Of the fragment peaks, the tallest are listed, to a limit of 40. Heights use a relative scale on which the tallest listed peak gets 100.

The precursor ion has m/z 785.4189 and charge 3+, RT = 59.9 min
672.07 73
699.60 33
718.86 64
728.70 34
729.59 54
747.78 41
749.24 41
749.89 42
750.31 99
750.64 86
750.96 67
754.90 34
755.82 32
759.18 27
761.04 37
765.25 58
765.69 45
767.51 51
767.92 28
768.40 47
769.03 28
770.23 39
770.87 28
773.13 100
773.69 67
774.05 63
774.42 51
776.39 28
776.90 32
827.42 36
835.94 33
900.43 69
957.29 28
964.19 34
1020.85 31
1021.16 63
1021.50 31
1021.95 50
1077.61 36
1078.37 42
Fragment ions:
- 699.60: y7+
- 827.42: y8+ +Q
- 770.87: y14++
- 835.94: y15++ +M
- 1077.61: y19++
- 964.19: b17++
- 1020.85: b18++ or y18++
Shortlist: {"SLLEIQMEEQRVAQAEALAPK": "99%"}
Modifications: none | Chemical formula: C101H172N28O34S | Calculated monoisotopic mass: 2353.2311 Da | Explained intensity: 12% | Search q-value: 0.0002 | Neutral mass: 2353.235 Da | Residues the ladder does not order: S1-L2, L3-Q6, E8-A13, A15-A17, L18-K21

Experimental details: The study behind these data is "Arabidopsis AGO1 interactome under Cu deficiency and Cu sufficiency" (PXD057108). The sample under study is from Arabidopsis thaliana. Seedlings grown 12 days on Cu-sufficient or Cu-deficient plates; TST-AGO1 complexes purified on Strep-Tactin XT; short SDS-PAGE, in-gel trypsin digestion, C18 desalting; nanoLC C18 60 min gradient, Orbitrap Fusion positive DDA Top50 with CID ion-trap MS/MS. Sample conditions: strain: Col-0; material: seedlings; time: 12 days growth; extract: Strep-Tactin affinity purification of TST-AGO1 complexes. Digestion of the proteins employed trypsin. Instrument and fragmentation method: Orbitrap Fusion, CID. Expect fragment mass errors of up to 0.5 m/z.